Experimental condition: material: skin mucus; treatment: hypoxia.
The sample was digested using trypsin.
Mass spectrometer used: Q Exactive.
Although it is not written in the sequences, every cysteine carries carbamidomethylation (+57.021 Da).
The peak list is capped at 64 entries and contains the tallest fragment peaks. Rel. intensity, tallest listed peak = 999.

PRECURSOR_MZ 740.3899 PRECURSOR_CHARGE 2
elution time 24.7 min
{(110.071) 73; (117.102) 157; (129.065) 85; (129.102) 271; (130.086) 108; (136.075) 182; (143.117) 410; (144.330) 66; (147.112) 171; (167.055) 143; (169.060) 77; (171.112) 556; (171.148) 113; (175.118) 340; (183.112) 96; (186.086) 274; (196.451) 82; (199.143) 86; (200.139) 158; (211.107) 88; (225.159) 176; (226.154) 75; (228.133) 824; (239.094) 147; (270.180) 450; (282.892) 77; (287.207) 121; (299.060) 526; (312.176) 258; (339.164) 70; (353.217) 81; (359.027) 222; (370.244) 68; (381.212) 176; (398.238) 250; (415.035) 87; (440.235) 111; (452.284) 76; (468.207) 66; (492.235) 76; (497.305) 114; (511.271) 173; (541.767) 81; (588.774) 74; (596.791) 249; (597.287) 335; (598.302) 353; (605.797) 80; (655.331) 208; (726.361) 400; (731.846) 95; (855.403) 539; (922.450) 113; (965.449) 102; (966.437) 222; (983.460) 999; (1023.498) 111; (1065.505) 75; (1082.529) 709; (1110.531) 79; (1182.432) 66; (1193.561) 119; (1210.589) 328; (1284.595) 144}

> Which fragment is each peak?
y1+ +R 175.118 | y2+ +H 312.176 | y3+ +Q 440.235 | y4+ +A 511.271 | y5+ +S 598.302 | y6+ +Q 726.361 | y7+ +E 855.403 | y8+ +Q 983.460 | y8++ 492.235 | y9+ +V 1082.529 | y9++ 541.767 | y10+ +Q 1210.589 | y10++ 605.797 | y11++ +V 655.331 | b2+ +GI 171.112 | b3+ +V 270.180 | b4+ +Q 398.238 | b5+ +V 497.305 | y8-H2O+ 965.449 | y8-NH3+ 966.437 | y9-NH3+ 1065.505 | y10-NH3+ 1193.561 | y10-H2O++ 596.791 | y10-NH3++ 597.287 | b4-NH3+ 381.212 | b10-NH3+ 1023.498 | a2+ 143.117 | a4+ 370.244 | internal-VQ-CO 200.139 | internal-VQ 228.133 | immonium H 110.071

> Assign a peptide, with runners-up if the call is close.
GIVQVQEQSAQHR
How sure: 0.99

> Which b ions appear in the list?
b2, b3, b4 and b5.

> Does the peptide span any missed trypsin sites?
The peptide contains none.

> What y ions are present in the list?
y1, y2, y3, y4, y5, y6, y7, y8, y9, y10 and y11.

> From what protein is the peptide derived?
TBC1 domain family member 23 (TBC1D23, A0A671W6L2), residues 34 to 46.